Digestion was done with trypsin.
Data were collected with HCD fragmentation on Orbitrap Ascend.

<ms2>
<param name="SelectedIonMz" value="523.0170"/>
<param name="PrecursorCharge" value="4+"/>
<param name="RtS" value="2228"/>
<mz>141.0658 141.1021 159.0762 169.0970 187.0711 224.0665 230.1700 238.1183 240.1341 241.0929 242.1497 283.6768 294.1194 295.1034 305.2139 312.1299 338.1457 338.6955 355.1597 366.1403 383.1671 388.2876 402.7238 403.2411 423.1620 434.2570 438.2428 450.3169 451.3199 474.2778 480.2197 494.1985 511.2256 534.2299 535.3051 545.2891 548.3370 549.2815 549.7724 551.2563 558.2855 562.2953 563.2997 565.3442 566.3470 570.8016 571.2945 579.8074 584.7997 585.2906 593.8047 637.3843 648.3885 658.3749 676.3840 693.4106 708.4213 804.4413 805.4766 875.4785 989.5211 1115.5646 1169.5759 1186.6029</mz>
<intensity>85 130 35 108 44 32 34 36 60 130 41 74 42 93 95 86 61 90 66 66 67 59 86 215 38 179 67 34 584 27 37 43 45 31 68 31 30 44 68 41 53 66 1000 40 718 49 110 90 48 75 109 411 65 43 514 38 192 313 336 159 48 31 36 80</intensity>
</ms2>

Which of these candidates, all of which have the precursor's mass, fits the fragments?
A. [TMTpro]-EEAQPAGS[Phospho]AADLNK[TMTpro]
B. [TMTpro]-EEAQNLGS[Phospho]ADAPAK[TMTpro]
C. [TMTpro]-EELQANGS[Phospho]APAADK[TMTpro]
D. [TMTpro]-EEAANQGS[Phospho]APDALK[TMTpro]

[TMTpro]-EELQANGS[Phospho]APAADK[TMTpro], labeled C.

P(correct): 99%
Marked peaks: 141.1021 [internal AP-CO] | 159.0762 [internal AD-CO] | 169.0970 [internal AP] | 187.0711 [internal AD] | 240.1341 [internal APA] | 242.1497 [internal LQ] | 283.6768 [y2^2] | 305.2139 [tag ion] | 355.1597 [internal PAAD] | 403.2411 [y5^2] | 434.2570 [b1] | 451.3199 [y1] | 535.3051 [a2] | 545.2891 [b2-H2O] | 548.3370 [y2-H2O] | 563.2997 [b2] | 566.3470 [y2] | 637.3843 [y3] | 648.3885 [a3] | 658.3749 [b3-H2O] | 676.3840 [b3] | 708.4213 [y4] | 804.4413 [b4] | 805.4766 [y5] | 875.4785 [b5] | 989.5211 [b6] | 1115.5646 [b8-H3PO4] | 1186.6029 [b9-H3PO4]